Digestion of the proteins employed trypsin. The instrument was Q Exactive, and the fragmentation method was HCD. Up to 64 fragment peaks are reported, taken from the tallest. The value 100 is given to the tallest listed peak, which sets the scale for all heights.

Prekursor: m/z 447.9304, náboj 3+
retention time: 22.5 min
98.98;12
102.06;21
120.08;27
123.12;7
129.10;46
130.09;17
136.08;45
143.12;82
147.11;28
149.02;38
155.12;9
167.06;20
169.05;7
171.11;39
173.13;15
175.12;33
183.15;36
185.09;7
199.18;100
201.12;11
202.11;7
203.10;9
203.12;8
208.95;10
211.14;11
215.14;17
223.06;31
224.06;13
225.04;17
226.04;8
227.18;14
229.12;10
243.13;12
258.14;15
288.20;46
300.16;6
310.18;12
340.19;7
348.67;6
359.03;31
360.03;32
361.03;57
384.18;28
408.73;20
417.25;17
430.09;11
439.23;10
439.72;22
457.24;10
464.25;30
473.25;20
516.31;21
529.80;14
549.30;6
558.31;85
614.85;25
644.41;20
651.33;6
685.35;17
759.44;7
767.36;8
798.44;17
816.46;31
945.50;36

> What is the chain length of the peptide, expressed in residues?
Peptide length = 12 residues.

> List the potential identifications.
IIGLEGDKVEIR [almost certain]

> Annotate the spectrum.
175.12 → y1+
288.20 → y2+
417.25 → y3+
516.31 → y4+
644.41 → y5+
759.44 → y6+
816.46 → y7+
408.73 → y7++
945.50 → y8+
473.25 → y8++
529.80 → y9++
558.31 → y10++
614.85 → y11++
227.18 → b2+
798.44 → y7-H2O+
464.25 → y8-H2O++
549.30 → y10-H2O++
199.18 → a2+
300.16 → internal GLE
102.06 → Imm-E